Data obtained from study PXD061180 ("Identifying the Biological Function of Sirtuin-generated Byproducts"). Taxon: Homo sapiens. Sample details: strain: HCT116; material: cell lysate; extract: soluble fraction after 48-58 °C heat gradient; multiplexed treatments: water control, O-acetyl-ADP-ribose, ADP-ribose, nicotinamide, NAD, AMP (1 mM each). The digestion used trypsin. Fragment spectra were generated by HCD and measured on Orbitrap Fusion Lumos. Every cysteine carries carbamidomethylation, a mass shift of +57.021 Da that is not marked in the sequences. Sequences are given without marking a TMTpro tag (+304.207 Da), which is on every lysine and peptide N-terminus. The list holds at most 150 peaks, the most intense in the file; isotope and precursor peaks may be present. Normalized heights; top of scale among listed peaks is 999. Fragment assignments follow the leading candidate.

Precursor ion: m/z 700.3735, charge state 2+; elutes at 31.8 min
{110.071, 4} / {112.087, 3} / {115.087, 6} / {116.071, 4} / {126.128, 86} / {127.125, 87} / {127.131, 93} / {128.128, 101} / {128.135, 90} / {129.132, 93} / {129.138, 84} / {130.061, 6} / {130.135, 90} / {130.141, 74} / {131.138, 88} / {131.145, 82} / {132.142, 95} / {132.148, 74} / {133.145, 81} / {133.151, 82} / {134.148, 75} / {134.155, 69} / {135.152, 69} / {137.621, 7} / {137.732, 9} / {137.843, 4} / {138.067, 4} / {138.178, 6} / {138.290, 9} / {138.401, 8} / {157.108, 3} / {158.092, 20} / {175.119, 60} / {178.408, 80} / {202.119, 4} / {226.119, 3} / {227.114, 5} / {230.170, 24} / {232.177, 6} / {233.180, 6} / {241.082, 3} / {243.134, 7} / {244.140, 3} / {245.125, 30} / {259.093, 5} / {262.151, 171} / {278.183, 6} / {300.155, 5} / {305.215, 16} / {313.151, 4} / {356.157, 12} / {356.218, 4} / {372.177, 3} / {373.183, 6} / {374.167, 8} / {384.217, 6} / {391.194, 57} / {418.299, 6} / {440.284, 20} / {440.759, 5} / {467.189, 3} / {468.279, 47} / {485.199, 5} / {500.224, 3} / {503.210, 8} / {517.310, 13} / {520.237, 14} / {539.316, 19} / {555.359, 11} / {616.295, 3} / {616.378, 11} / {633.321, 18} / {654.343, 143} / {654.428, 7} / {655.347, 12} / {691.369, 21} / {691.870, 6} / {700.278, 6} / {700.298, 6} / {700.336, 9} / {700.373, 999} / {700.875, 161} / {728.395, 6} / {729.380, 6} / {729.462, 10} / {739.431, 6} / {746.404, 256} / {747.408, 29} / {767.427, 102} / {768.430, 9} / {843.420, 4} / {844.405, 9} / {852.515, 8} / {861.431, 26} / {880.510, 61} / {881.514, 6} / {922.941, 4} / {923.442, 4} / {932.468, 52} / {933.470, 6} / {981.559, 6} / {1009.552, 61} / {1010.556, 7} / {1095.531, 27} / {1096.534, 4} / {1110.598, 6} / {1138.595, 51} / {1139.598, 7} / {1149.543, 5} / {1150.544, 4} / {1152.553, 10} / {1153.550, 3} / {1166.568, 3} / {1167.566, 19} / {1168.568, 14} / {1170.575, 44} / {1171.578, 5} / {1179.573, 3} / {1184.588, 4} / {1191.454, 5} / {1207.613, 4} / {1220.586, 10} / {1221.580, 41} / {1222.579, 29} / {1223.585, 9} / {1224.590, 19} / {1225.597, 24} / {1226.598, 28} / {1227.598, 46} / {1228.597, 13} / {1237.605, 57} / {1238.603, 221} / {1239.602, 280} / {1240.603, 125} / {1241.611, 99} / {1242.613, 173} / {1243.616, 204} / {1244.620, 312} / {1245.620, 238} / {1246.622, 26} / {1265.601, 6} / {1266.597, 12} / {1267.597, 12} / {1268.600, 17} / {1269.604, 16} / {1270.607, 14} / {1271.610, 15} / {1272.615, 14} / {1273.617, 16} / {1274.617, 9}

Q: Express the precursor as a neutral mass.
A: M = (m/z − 1.00728) × 2 = 1398.732 Da.

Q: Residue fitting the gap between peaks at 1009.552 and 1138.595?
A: The gap amounts to 129.043; the matching residue is glutamate (E) at residue mass 129.043.

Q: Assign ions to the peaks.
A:
* 175.119 = y1 +R
* 262.151 = y2 +S
* 391.194 = y3 +E
* 520.237 = y4 +E
* 633.321 = y5 +L
* 746.404 = y6 +L
* 861.431 = y7 +D
* 932.468 = y8 +A
* 468.279 = b1 +Y
* 539.316 = b2 +A
* 654.343 = b3 +D
* 767.427 = b4 +L
* 880.510 = b5 +L
* 1009.552 = b6 +E
* 1138.595 = b7 +E
* 157.108 = y1-H2O
* 158.092 = y1-NH3
* 244.140 = y2-H2O
* 245.125 = y2-NH3
* 373.183 = y3-H2O
* 374.167 = y3-NH3
* 503.210 = y4-NH3
* 616.295 = y5-NH3
* 728.395 = y6-H2O
* 729.380 = y6-NH3
* 843.420 = y7-H2O
* 844.405 = y7-NH3
* 1207.613 = b8-H2O
* 440.284 = a1
* 739.431 = a4
* 852.515 = a5
* 981.559 = a6
* 1110.598 = a7
* 691.369 = precursor-H2O^2
* 700.373 = precursor^2
* 300.155 = ADL internal
* 356.218 = LLE internal
* 372.177 = LEE internal
* 112.087 = immonium R-NH3
* 305.215 = tag ion
* 126.128 = tag reporter
* 127.125 = tag reporter
* 127.131 = tag reporter
* 128.128 = tag reporter
* 128.135 = tag reporter
* 129.132 = tag reporter
* 129.138 = tag reporter
* 130.135 = tag reporter
* 130.141 = tag reporter
* 131.138 = tag reporter
* 131.145 = tag reporter
* 132.142 = tag reporter
* 132.148 = tag reporter
* 133.145 = tag reporter
* 133.151 = tag reporter
* 134.148 = tag reporter
* 134.155 = tag reporter
* 135.152 = tag reporter
* 655.347 = b3 iso1
* 691.870 = precursor-H2O^2 iso1
* 700.875 = precursor^2 iso1
* 747.408 = y6 iso1
* 768.430 = b4 iso1
* 881.514 = b5 iso1
* 933.470 = y8 iso1
* 1010.556 = b6 iso1
* 1139.598 = b7 iso1

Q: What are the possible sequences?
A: YADLLEESR (0.99)

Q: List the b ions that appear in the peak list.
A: b1, b2, b3, b4, b5, b6 and b7.

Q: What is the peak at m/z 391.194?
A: m/z: 391.194 | Ion: y3 | Description: the last 3 residues (ESR), charge 1+

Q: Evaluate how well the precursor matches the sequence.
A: The calculated value is m/z 700.3731, and the resulting error is +0.6 ppm.

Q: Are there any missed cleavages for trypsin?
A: No.